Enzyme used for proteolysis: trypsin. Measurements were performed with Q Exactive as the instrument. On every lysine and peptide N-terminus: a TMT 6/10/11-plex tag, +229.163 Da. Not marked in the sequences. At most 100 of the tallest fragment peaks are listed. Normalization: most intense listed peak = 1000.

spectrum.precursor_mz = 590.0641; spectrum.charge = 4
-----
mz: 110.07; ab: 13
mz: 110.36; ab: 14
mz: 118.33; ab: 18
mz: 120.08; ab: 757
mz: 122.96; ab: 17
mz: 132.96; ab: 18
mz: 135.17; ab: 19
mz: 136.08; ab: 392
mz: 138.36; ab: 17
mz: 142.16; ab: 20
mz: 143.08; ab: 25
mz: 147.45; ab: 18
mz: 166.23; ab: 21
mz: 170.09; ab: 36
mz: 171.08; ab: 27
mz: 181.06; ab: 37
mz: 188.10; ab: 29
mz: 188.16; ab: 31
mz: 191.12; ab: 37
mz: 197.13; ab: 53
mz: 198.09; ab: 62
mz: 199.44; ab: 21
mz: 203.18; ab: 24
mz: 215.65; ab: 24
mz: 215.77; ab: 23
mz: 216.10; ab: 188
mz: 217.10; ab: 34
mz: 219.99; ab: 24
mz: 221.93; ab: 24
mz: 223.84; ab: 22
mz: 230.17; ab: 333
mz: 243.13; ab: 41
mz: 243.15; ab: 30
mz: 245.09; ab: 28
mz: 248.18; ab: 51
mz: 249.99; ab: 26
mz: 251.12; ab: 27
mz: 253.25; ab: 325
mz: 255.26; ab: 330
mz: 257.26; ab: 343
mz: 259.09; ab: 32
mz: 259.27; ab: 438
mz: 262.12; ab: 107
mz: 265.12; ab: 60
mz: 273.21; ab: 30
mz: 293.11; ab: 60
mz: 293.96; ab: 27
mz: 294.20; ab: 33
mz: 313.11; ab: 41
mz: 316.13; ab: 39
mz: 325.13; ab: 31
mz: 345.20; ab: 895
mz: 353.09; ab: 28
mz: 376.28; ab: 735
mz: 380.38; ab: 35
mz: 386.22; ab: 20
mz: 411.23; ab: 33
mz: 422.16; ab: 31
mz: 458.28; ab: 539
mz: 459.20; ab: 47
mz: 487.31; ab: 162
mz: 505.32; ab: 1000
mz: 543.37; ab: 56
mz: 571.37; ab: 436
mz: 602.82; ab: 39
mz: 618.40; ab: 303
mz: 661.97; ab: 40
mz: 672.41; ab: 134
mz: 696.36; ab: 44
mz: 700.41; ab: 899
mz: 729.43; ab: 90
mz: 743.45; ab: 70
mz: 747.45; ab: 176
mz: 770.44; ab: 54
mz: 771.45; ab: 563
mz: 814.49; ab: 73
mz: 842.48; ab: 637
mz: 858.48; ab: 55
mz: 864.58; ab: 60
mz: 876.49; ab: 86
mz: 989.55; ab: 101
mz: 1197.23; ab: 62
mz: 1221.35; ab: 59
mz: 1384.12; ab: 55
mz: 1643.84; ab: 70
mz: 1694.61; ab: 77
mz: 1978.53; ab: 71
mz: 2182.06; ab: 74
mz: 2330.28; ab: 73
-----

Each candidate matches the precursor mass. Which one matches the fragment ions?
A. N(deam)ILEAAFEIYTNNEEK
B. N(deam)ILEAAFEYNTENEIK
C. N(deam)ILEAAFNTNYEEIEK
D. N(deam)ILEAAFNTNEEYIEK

Result: C, N(deam)ILEAAFNTNYEEIEK.

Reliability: 99%
Assigned peaks: y(2) at 505.32, b(4) at 700.41, b(1) at 345.20, Imm-F at 120.08, y(1) at 376.28, b(6) at 842.48, b(5) at 771.45, b(2) at 458.28, b(3) at 571.37, Imm-Y at 136.08, intact tag at 230.17, y(3) at 618.40, internal NT at 216.10, y(4) at 747.45, y(2)-H2O at 487.31, a(4) at 672.41, internal FN at 262.12, b(7) at 989.55, y(4)-H2O at 729.43, y(5) at 876.49, a(6) at 814.49, a(5) at 743.45, internal NT-H2O at 198.09, internal YE-CO at 265.12, internal YE at 293.11, a(3) at 543.37, y(5)-H2O at 858.48, internal LE at 243.13, internal EE at 259.09, internal YEE at 422.16, internal NT-CO at 188.10, internal AA at 143.08